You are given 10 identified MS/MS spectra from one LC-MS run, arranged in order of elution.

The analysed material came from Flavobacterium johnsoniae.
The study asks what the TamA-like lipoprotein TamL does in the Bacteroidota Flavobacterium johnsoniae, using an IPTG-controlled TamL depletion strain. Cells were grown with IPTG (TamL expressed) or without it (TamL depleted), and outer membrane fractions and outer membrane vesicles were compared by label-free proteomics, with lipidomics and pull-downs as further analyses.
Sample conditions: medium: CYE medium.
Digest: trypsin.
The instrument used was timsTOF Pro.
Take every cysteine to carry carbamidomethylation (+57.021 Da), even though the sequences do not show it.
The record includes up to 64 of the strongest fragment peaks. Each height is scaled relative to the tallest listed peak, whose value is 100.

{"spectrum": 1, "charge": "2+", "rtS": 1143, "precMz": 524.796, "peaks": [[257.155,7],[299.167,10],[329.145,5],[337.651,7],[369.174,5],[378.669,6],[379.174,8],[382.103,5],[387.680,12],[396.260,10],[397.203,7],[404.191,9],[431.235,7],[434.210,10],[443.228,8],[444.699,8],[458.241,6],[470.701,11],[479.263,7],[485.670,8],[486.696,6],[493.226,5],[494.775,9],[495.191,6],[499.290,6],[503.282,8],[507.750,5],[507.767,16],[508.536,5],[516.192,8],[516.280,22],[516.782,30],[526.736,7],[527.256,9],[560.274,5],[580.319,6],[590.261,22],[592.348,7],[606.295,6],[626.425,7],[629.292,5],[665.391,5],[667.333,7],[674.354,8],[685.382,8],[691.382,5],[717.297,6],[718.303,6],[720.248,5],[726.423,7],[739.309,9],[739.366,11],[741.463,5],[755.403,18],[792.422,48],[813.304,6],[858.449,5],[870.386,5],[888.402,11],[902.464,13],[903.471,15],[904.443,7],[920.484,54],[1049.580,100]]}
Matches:
1. KQEALNAFK	near certain, 99%
Measured neutral mass: 1047.577 Da; Residues the ladder does not order: E3-A4, N6-A7
Peak identities: 329.145 [int QEA], 369.174 [b3-NH3], 443.228 [b8-NH3 2+], 479.263 [y4], 516.280 [precursor-NH3 2+], 592.348 [y5], 667.333 [b6-NH3], 755.403 [b7], 792.422 [y7], 902.464 [b8], 903.471 [y8-NH3], 920.484 [y8]

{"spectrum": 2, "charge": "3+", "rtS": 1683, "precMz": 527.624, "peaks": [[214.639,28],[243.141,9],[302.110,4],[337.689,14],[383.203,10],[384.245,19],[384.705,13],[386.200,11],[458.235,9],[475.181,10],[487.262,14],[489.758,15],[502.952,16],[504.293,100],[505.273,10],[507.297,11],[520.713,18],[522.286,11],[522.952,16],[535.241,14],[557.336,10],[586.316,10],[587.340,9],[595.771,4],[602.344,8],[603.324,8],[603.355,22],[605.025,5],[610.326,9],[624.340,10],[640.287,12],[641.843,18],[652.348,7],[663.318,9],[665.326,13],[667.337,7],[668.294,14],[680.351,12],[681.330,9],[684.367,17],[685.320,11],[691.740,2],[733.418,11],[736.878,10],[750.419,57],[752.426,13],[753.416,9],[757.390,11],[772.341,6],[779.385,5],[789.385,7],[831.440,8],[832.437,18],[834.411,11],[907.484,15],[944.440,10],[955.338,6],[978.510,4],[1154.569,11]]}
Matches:
1. GQIKQEFFVSNKR	very likely, 90%
Measured neutral mass: 1579.850 Da; Residues the ladder does not order: G1-I3, K4-E6, S10-R13
Peak identities: 487.262 [y4-NH3], 489.758 [b8 2+], 504.293 [y4], 603.355 [y5], 641.843 [y10 2+], 667.337 [b6-NH3], 684.367 [b6], 750.419 [y6], 753.416 [y12-H2O 2+], 831.440 [b7], 978.510 [b8]

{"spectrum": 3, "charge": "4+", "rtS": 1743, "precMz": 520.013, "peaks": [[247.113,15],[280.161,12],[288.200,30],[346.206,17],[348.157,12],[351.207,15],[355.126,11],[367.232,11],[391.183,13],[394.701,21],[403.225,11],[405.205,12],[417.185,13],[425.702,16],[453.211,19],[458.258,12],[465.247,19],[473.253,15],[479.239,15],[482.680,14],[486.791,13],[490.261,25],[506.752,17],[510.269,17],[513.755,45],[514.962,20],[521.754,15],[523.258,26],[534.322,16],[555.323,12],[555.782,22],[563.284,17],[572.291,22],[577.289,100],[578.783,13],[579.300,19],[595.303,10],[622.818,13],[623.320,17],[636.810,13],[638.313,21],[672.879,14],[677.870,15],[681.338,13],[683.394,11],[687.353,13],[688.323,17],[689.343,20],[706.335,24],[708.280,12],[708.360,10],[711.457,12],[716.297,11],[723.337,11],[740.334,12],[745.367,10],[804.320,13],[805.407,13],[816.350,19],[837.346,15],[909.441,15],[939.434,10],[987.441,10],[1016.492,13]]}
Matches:
1. LKQSYHEASVEVESSDIR	very likely, 90%
From protein: Saccharopine dehydrogenase [NAD(+), L-lysine-forming] (SAMN05444388_102345, A0A1M5J264); Measured neutral mass: 2076.023 Da; Residues the ladder does not order: L1-A8, S9-V10, I17-R18
Peak identities: 288.200 [y2], 403.225 [y3], 479.239 [b8 2+], 490.261 [y4], 513.755 [b9-H2O 2+], 563.284 [b10-H2O 2+], 572.291 [b10 2+], 577.289 [y5], 636.810 [b11 2+], 688.323 [y6-H2O], 706.335 [y6], 805.407 [y7], 1016.492 [y9-NH3]

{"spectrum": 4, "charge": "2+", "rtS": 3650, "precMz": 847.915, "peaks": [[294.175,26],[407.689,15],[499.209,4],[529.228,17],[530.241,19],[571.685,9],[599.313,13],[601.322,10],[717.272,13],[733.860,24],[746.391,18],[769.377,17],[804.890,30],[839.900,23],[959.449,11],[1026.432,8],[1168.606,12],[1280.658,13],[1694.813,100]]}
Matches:
1. SAANANEYKFTGFFK	very likely, 90%
From protein: Hypothetical lipoprotein (Fjoh_1407, A5FK33); Measured neutral mass: 1693.815 Da; Residues the ladder does not order: S1-N6, E7-K9, T11-F13, F14-K15
Peak identities: 294.175 [y2], 529.228 [b6], 599.313 [y5], 746.391 [y6], 1694.813 [precursor]

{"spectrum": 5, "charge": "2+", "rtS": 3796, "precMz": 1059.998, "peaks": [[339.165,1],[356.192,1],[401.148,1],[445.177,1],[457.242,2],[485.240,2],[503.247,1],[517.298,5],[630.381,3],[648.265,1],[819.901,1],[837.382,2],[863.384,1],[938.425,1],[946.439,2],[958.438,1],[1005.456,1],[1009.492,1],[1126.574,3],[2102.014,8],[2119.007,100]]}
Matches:
1. INQEEFTMETEHIALEGK	very likely, 90%
From protein: UDP-N-acetylmuramoylalanine--D-glutamate ligase (murD, A5FIY1); Measured neutral mass: 2117.981 Da; Residues the ladder does not order: I1-N2, E5-M8, E9-H12, L15-E16, G17-K18
Peak identities: 339.165 [b3-NH3], 356.192 [b3], 457.242 [a4], 485.240 [b4], 517.298 [y5], 630.381 [y6], 837.382 [b14 2+], 946.439 [y16 2+], 958.438 [b16 2+], 1126.574 [y10], 2119.007 [precursor]

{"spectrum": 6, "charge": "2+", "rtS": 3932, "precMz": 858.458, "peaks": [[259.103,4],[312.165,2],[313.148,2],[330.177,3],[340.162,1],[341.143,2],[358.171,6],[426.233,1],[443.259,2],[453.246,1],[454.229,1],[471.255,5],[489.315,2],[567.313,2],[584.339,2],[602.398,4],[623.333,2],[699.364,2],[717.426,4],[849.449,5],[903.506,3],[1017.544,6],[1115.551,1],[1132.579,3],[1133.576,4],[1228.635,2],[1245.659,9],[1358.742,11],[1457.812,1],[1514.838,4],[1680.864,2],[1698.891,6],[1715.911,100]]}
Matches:
1. SNGVILDNWDLSVKR	near certain, 99%
From protein: Chemotaxis protein MotB (SAMN05444388_11065, A0A1M5SNU0); Measured neutral mass: 1714.901 Da; Residues the ladder does not order: S1-N2, S12-R15
Peak identities: 259.103 [b3], 330.177 [a4], 340.162 [b4-H2O], 341.143 [b4-NH3], 358.171 [b4], 443.259 [a5], 453.246 [b5-H2O], 454.229 [b5-NH3], 471.255 [b5], 489.315 [y4], 567.313 [b6-NH3], 584.339 [b6], 602.398 [y5], 623.333 [y10 2+], 699.364 [b7], 717.426 [y6], 849.449 [precursor-H2O 2+], 903.506 [y7], 1017.544 [y8], 1115.551 [y9-NH3], 1132.579 [y9], 1133.576 [y9 isotope], 1228.635 [y10-NH3], 1245.659 [y10], 1358.742 [y11], 1457.812 [y12], 1514.838 [y13], 1715.911 [precursor]

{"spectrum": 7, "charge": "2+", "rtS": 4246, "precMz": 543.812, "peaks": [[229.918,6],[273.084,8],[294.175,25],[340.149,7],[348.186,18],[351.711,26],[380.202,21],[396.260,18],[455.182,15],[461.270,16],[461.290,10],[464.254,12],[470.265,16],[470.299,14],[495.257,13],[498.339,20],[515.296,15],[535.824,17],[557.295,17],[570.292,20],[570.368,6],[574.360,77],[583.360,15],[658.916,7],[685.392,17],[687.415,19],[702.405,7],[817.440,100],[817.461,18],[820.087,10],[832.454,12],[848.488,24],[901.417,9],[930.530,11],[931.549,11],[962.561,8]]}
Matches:
1. GVLDQLLSNK	near certain, 99%
From protein: CarboxypepD_reg-like domain-containing protein (SAMN05444388_102348, A0A1M5J1J0); Measured neutral mass: 1085.609 Da; Residues the ladder does not order: S8-K10
Peak identities: 348.186 [y3], 351.711 [y6 2+], 461.270 [y4], 495.257 [b5-H2O], 515.296 [y9 2+], 574.360 [y5], 685.392 [y6-NH3], 702.405 [y6], 817.440 [y7], 930.530 [y8]

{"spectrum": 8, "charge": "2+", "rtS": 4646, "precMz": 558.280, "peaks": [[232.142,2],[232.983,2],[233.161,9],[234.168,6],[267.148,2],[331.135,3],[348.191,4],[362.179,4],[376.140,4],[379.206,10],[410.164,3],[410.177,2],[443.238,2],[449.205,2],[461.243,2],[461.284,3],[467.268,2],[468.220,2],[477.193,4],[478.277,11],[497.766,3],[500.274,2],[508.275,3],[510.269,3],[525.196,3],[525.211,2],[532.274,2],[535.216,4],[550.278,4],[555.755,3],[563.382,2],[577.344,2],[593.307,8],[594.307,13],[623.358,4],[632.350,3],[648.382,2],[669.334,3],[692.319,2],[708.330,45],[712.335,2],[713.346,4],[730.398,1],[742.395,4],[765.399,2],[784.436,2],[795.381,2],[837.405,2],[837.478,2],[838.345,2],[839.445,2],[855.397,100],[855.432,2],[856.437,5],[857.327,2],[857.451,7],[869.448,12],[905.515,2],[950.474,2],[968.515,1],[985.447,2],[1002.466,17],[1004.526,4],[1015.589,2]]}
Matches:
1. LFFDDVFGR	near certain, 99%
From protein: Heat shock protein Hsp20 (Fjoh_4413, A5FBJ9); Measured neutral mass: 1114.545 Da; Residues the ladder does not order: G8-R9
Peak identities: 232.142 [y2], 233.161 [a2], 362.179 [y3-NH3], 379.206 [y3], 478.277 [y4], 525.196 [int FFDD], 593.307 [y5], 708.330 [y6], 855.397 [y7], 985.447 [y8-NH3], 1002.466 [y8]

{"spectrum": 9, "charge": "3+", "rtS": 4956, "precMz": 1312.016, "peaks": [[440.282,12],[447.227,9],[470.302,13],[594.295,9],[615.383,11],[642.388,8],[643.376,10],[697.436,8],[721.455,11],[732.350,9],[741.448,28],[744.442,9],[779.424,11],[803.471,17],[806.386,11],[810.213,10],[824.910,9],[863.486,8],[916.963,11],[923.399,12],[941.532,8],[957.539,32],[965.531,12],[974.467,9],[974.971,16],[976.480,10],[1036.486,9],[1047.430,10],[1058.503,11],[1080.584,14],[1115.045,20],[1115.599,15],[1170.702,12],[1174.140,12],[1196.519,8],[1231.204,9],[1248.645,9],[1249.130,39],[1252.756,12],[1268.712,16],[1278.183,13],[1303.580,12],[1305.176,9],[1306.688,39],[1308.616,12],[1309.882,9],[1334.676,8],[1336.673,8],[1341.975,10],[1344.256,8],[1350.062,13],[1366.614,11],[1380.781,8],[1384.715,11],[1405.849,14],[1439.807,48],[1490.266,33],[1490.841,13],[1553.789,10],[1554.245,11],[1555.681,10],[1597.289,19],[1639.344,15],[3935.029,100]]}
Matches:
1. IVTTAGVVSEPITGLPAVNPANQGGLLGLCLDPDFASNR	very likely, 90%
From protein: Glucose/arabinose dehydrogenase, beta-propeller fold (SAMN05444388_104278, A0A1M5MSB1); Measured neutral mass: 3933.026 Da; Residues the ladder does not order: I1-V7, P11-T13, L15-V18, N19-N22, Q23-D32, P33-D34, A36-R39
Peak identities: 447.227 [y4], 594.295 [y5], 642.388 [b7], 741.448 [b8], 806.386 [y7], 916.963 [y17 2+], 957.539 [b10], 1115.045 [y21 2+], 1268.712 [b13], 1305.176 [y25 2+], 1553.789 [y30 2+], 1597.289 [y31 2+]

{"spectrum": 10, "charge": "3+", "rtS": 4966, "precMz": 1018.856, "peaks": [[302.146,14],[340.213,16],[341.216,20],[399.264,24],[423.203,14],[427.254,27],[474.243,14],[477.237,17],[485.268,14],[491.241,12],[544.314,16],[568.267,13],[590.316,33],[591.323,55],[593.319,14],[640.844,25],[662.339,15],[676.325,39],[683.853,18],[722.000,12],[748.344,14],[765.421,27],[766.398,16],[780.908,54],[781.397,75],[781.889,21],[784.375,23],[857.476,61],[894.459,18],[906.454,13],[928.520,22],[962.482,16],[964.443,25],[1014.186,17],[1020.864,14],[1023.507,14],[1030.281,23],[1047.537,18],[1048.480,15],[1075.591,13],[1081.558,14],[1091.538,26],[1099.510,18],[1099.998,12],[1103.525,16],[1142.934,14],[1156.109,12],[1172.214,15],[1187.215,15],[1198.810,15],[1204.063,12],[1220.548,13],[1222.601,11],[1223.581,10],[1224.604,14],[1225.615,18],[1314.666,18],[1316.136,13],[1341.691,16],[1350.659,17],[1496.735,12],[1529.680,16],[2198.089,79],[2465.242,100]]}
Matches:
1. VLDVYPGIAFGFSQPIQDNVEEYVAGVK	very likely, 90%
From protein: Cobalt-zinc-cadmium resistance protein CzcA (SAMN05444388_10749, A0A1M5QJB6); Measured neutral mass: 3053.546 Da; Residues the ladder does not order: V1-V4, P6-I8, G11-Q14, P15-I16, D18-V20, E22-K28
Peak identities: 399.264 [a4], 423.203 [int AFGF], 427.254 [b4], 590.316 [b5], 765.421 [y7], 780.908 [y14 2+], 857.476 [b8], 894.459 [y8], 928.520 [b9], 1075.591 [b10], 1222.601 [y11], 1224.604 [y23-NH3 2+], 1314.666 [y24 2+], 1350.659 [y12], 2198.089 [y20], 2465.242 [y23]